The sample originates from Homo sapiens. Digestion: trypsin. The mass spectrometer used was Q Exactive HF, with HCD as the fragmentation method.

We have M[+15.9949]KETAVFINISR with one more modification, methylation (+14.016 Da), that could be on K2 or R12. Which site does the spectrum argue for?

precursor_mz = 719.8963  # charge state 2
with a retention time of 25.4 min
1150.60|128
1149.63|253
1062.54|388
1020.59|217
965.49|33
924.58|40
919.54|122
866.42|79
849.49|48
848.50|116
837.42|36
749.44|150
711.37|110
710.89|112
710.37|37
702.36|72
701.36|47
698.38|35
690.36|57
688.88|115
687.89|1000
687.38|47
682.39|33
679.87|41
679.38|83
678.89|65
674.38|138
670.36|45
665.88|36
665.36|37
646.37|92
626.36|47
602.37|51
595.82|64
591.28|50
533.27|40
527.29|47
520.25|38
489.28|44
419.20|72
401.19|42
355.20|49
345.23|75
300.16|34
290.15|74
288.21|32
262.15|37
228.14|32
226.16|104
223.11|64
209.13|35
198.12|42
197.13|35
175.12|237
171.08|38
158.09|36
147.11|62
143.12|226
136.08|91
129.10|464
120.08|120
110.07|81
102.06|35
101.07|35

The modification is assigned to K2: M[+15.9949]K[+14.0157]ETAVFINISR. K2 fits y1 at 175.12, y9 at 1020.59 and y10 at 1149.63; the alternative, R12, fails to.

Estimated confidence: good, 90%
Assignments: prec-CH4SO²⁺ (687.89), y10 (1149.63), y1 (175.12), y9 (1020.59), y6 (749.44), y8 (919.54), immonium F (120.08), y7 (848.50), prec-H2O²⁺ (710.89), prec-NH3²⁺ (711.37), y11²⁺ (646.37), b2 (290.15), b3 (419.20), b6 (690.36), y5 (602.37), b5 (591.28), b6-CH4SO (626.36), y4 (489.28), b3-H2O (401.19), b4 (520.25), y2 (262.15), y1-NH3 (158.09), b7 (837.42), immonium E (102.06)